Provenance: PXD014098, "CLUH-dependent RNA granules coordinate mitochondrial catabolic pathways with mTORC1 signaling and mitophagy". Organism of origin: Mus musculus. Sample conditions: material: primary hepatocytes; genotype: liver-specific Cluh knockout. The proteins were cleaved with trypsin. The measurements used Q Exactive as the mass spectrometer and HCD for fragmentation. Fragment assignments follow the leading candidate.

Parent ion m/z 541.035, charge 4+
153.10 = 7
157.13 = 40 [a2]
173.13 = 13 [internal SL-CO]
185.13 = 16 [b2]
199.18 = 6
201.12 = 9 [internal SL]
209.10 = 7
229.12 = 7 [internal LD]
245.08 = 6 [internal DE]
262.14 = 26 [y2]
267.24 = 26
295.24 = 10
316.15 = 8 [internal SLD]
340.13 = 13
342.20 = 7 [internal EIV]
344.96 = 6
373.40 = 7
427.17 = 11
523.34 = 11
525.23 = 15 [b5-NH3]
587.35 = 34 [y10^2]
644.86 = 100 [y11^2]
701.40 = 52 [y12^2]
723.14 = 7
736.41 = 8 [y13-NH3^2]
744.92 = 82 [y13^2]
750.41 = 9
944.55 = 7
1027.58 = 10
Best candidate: ALENNMSLDEIVRLTSIDK - probable, 90%
Formula: C91H157N25O33S; Source protein: Carbamoyl-phosphate synthase [ammonia], mitochondrial (Cps1, Q8C196); Protein's organism: Mus musculus; Measured neutral mass: 2160.111 Da; Order not fixed by the main ion series: A1-L2, E3-M6, E10-I17, D18-K19